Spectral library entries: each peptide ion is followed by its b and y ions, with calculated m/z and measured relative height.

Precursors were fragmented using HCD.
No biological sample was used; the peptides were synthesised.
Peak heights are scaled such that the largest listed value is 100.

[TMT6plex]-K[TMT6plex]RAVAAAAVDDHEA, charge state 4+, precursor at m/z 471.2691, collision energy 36
mz:509.640 int:100 b11 3+
mz:471.298 int:36 b10 3+
mz:599.395 int:16 b8 2+
mz:763.956 int:14 b11 2+
mz:399.933 int:9 b8 3+
mz:432.955 int:8 b9 3+
mz:563.877 int:6 b7 2+
mz:706.443 int:6 b10 2+
mz:376.254 int:3 b7 3+
mz:648.929 int:3 b9 2+
mz:272.194 int:2 b3 3+
mz:356.156 int:2 y3
mz:528.358 int:2 b6 2+
mz:352.574 int:1 b6 3+

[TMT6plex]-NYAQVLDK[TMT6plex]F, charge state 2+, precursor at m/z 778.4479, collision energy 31
mz:1033.552 int:100 b7
mz:523.344 int:74 y2
mz:695.908 int:44 b8 2+
mz:1049.619 int:40 y7
mz:706.372 int:33 b4
mz:805.441 int:31 b5
mz:751.455 int:30 y4
mz:344.213 int:26 b1
mz:507.276 int:26 b2
mz:918.525 int:24 b6
mz:578.314 int:22 b3
mz:850.524 int:22 y5
mz:1212.683 int:22 y8
mz:978.582 int:20 y6
mz:638.371 int:16 y3

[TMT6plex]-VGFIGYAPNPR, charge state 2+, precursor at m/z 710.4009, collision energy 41
mz:703.434 int:100 b5
mz:533.328 int:70 b3
mz:866.497 int:56 b6
mz:272.172 int:51 y2
mz:329.239 int:45 b1
mz:386.260 int:45 b2
mz:1091.563 int:45 y10
mz:175.119 int:39 y1
mz:483.267 int:38 y4
mz:774.389 int:34 y7
mz:937.534 int:31 b7
mz:646.413 int:26 b4
mz:887.473 int:18 y8
mz:554.305 int:12 y5
mz:1034.542 int:10 y9
mz:717.368 int:8 y6
mz:1245.683 int:8 b10
mz:386.215 int:4 y3

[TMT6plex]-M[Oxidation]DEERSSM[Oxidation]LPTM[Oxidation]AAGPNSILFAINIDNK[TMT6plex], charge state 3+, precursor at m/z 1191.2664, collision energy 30
mz:490.319 int:100 y2
mz:832.473 int:98 y5
mz:1016.594 int:80 y7
mz:1163.662 int:80 y8
mz:1276.746 int:75 y9
mz:945.557 int:68 y6
mz:605.346 int:54 y3
mz:718.430 int:29 y4
mz:1205.068 int:27 b20 2+
mz:376.276 int:22 y1
mz:878.891 int:22 b13 2+
mz:914.410 int:22 b14 2+
mz:492.233 int:19 b2
mz:1314.121 int:15 b22 2+
mz:1340.602 int:15 b9
mz:942.921 int:14 b15 2+
mz:1091.984 int:14 b18 2+
mz:1278.603 int:14 b21 2+
mz:844.483 int:12 y13 2+
mz:1389.830 int:12 y10
mz:1476.862 int:12 y11
mz:1744.979 int:12 y14
mz:1541.740 int:10 b26 2+
mz:670.805 int:8 b9 2+
mz:1048.468 int:8 b17 2+
mz:1687.958 int:8 y13
mz:377.206 int:7 b1
mz:621.275 int:7 b3
mz:843.373 int:7 b12 2+
mz:872.993 int:7 y14 2+
mz:750.318 int:5 b4
mz:1816.017 int:5 y15
mz:473.282 int:3 y6 2+
mz:614.263 int:3 b8 2+
mz:1227.518 int:3 b8
mz:1427.685 int:3 b24 2+
mz:1540.783 int:3 y26 2+
mz:582.335 int:2 y8 2+
mz:769.855 int:2 b11 2+
mz:906.419 int:2 b5
mz:908.512 int:2 y15 2+
mz:993.451 int:2 b6

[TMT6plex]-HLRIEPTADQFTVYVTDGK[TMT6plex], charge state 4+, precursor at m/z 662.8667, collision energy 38
mz:631.856 int:100 b9 2+
mz:695.886 int:69 b10 2+
mz:433.297 int:61 y2
mz:649.372 int:50 y4
mz:548.324 int:30 y3
mz:769.420 int:24 b11 2+
mz:376.276 int:22 y1
mz:574.343 int:17 b8 2+
mz:538.824 int:13 b7 2+
mz:748.440 int:13 y5
mz:1262.705 int:12 b9
mz:439.774 int:11 b5 2+
mz:819.944 int:11 b12 2+
mz:911.504 int:9 y6
mz:878.541 int:8 b5
mz:1390.764 int:5 b10
mz:367.229 int:4 b1
mz:421.573 int:4 b9 3+
mz:488.301 int:3 b6 2+
mz:636.414 int:3 b3
mz:869.478 int:3 b13 2+
mz:318.711 int:2 b3 2+
mz:480.313 int:2 b2
mz:546.965 int:2 b12 3+
mz:761.413 int:2 y18 3+
mz:1108.581 int:2 b17 2+
mz:1147.678 int:2 b8
mz:325.190 int:1 y4 2+

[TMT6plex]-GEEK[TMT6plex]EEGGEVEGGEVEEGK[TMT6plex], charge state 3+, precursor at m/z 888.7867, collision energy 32
mz:816.412 int:100 b11 2+
mz:702.356 int:98 b9 2+
mz:433.297 int:73 y2
mz:751.891 int:68 b10 2+
mz:937.955 int:65 b14 2+
mz:691.382 int:61 y4
mz:580.814 int:53 b6 2+
mz:562.340 int:51 y3
mz:1033.536 int:44 y8
mz:790.451 int:39 y5
mz:516.292 int:28 b5 2+
mz:873.433 int:27 b13 2+
mz:844.923 int:26 b12 2+
mz:987.489 int:24 b15 2+
mz:1162.579 int:22 y9
mz:1052.010 int:16 b16 2+
mz:1116.531 int:15 b17 2+
mz:376.276 int:14 y1
mz:416.234 int:14 b2
mz:637.835 int:14 b8 2+
mz:976.515 int:14 y7
mz:545.277 int:13 b3
mz:609.324 int:12 b7 2+
mz:919.493 int:10 y6
mz:451.771 int:9 b4 2+
mz:1261.647 int:9 y10
mz:1060.542 int:5 y16 2+
mz:1125.063 int:5 y17 2+
mz:287.192 int:4 b1
mz:1031.577 int:3 b5
mz:1403.705 int:3 b9
mz:902.535 int:2 b4
mz:1145.042 int:2 b18 2+
mz:1189.584 int:2 y18 2+
mz:631.327 int:1 y10 2+

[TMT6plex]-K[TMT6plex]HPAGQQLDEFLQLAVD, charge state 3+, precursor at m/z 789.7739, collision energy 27
mz:855.472 int:100 b11 2+
mz:976.044 int:94 b13 2+
mz:912.014 int:72 b12 2+
mz:781.938 int:69 b10 2+
mz:717.417 int:20 b9 2+
mz:233.113 int:16 y2
mz:1032.586 int:16 b14 2+
mz:1068.104 int:16 b15 2+
mz:659.903 int:11 b8 2+
mz:362.747 int:5 b2 2+
mz:417.234 int:5 y4
mz:304.150 int:3 y3
mz:603.361 int:3 b7 2+
mz:724.487 int:3 b2
mz:539.332 int:2 b6 2+
mz:545.293 int:2 y5
mz:587.428 int:2 b1

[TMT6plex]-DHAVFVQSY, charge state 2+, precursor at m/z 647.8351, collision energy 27
mz:400.219 int:100 b5 2+
mz:652.362 int:81 b4
mz:898.498 int:72 b6
mz:799.430 int:70 b5
mz:326.684 int:42 b4 2+
mz:513.782 int:35 b7 2+
mz:553.293 int:32 b3
mz:449.753 int:31 b6 2+
mz:269.113 int:19 y2
mz:182.081 int:16 y1
mz:1026.557 int:16 b7
mz:397.172 int:15 y3
mz:557.298 int:15 b8 2+
mz:482.256 int:9 b2
mz:345.197 int:3 b1
mz:496.240 int:3 y4
mz:643.309 int:2 y5

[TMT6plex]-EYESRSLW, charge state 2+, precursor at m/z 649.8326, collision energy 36
mz:651.319 int:100 b3
mz:648.346 int:81 y5
mz:940.452 int:67 y7
mz:359.213 int:66 b1
mz:205.097 int:53 y1
mz:447.730 int:51 b5 2+
mz:522.276 int:45 b2
mz:491.246 int:30 b6 2+
mz:738.351 int:30 b4
mz:777.389 int:17 y6
mz:547.788 int:15 b7 2+
mz:318.181 int:12 y2

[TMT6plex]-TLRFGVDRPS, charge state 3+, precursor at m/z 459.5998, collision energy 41
mz:509.798 int:100 b7 2+
mz:331.218 int:70 b1
mz:203.103 int:65 y2
mz:630.321 int:45 y6
mz:359.204 int:43 y3
mz:444.302 int:36 b2
mz:777.389 int:26 y7
mz:300.705 int:23 b3 2+
mz:474.231 int:21 y4
mz:402.750 int:13 b5 2+
mz:452.284 int:12 b6 2+
mz:573.299 int:10 y5
mz:523.791 int:5 y9 2+

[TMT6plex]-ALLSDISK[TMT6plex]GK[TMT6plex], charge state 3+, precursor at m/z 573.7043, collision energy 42
mz:301.207 int:100 b1
mz:495.839 int:97 y5 2+
mz:414.291 int:88 b2
mz:729.434 int:88 b5
mz:433.297 int:54 y2
mz:527.375 int:40 b3
mz:653.411 int:35 y8 2+
mz:596.869 int:33 y7 2+
mz:709.953 int:29 y9 2+
mz:376.276 int:22 y1
mz:439.297 int:21 y4 2+
mz:877.587 int:16 y4
mz:614.407 int:15 b4
mz:842.518 int:15 b6
mz:1192.730 int:13 y7
mz:553.353 int:10 y6 2+
mz:643.908 int:8 b8 2+
mz:929.551 int:8 b7
mz:1105.698 int:8 y6
mz:395.781 int:7 y3 2+
mz:790.555 int:7 y3
mz:990.671 int:7 y5
mz:672.419 int:3 b9 2+
mz:1305.814 int:3 y8

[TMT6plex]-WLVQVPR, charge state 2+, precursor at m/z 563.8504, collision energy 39
mz:756.461 int:100 b4
mz:628.402 int:65 b3
mz:175.119 int:60 y1
mz:529.334 int:51 b2
mz:711.451 int:48 y6
mz:416.250 int:46 b1
mz:272.172 int:41 y2
mz:855.529 int:33 b5
mz:598.367 int:27 y5
mz:499.299 int:22 y4